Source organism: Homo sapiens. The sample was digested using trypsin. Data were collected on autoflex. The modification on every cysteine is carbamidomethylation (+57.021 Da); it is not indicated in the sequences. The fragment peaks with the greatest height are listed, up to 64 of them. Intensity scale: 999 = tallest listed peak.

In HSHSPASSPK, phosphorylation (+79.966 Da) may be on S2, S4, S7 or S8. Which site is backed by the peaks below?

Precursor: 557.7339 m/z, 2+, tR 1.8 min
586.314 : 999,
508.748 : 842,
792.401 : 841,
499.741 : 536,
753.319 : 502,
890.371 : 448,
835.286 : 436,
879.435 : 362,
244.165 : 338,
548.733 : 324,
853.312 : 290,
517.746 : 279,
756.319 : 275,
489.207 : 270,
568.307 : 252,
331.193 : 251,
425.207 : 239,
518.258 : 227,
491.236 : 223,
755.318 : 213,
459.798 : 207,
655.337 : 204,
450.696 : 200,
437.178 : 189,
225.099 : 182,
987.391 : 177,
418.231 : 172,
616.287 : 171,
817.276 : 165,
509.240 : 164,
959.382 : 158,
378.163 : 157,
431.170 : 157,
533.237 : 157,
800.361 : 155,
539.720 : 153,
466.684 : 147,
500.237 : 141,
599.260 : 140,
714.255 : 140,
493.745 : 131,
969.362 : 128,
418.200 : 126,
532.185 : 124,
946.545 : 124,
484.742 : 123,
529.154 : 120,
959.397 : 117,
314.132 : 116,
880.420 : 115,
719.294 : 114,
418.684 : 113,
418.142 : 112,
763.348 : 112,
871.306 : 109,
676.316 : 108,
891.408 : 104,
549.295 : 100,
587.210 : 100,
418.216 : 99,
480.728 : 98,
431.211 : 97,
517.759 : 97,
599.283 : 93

The assignment to S4 agrees with b2 at 225.099, y7 at 753.319 and y8 at 890.371, while the assignment to S2 does not. Checked against y4 at 418.231, b4 at 529.154 and y6 at 586.314: S4 fits, no fit for S7. When tested against y3 at 331.193, y4 at 418.231 and y6 at 586.314, the placement at S4 holds and the placement at S8 does not. Position of the modification: S4. Written out: HSHS[Phospho]PASSPK.

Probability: 99%
Annotated peaks:
225.10  b2
244.17  y2
331.19  y3
418.23  y4
431.17  b4-H3PO4
437.18  y8-NH3^2+
489.21  y9^2+
508.75  precursor-H3PO4^2+
529.15  b4
548.73  precursor-H2O^2+
568.31  y6-H2O
586.31  y6
599.26  b6-H3PO4
655.34  y7-H3PO4
753.32  y7
792.40  y8-H3PO4
853.31  b8-H2O
871.31  b8
879.44  y9-H3PO4
890.37  y8
959.40  y9-H2O